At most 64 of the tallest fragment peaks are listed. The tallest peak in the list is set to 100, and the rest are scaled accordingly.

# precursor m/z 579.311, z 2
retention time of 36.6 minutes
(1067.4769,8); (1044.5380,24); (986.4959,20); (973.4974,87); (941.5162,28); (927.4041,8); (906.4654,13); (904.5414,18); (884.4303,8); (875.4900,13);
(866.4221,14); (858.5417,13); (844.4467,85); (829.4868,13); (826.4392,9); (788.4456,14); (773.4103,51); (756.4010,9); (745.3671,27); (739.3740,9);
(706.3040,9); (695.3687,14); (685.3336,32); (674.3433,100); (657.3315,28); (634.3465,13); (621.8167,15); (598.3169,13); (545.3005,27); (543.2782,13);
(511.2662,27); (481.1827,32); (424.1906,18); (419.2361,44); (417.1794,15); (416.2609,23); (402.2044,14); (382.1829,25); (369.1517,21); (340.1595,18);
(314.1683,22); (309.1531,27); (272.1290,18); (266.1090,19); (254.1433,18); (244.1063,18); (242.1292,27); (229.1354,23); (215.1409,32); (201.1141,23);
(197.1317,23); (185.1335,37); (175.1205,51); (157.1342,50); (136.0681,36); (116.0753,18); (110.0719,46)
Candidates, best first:
1. IAEAVEEQLR	0.99
Theoretical neutral mass: 1156.6088 Da; Bonds covered: 8 of 9; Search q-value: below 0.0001; From protein: Uncharacterized protein (Cgl2081, Q8NNV0); Protein positions: 63-72; Organism: Corynebacterium glutamicum
Annotated peaks: 157.1342 -> a2, 175.1205 -> y1, 314.1683 -> b3, 416.2609 -> y3, 545.3005 -> y4, 657.3315 -> y5-NH3, 674.3433 -> y5, 756.4010 -> y6-NH3, 773.4103 -> y6, 826.4392 -> y7-H2O, 844.4467 -> y7, 973.4974 -> y8, 1044.5380 -> y9

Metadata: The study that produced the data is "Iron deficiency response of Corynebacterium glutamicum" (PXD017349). Organism of origin: Corynebacterium glutamicum ATCC 13032. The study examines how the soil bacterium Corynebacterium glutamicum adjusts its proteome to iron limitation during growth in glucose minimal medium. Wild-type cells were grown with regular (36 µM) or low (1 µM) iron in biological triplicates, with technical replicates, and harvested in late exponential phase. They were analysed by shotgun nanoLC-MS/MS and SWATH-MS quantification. The sample: strain: ATCC 13032; genotype: wild type; material: cells; medium: glucose minimal medium; time: late exponential phase; treatment: regular iron; dose: 36 µM iron. Proteins were digested with trypsin. Instrument = TripleTOF 6600.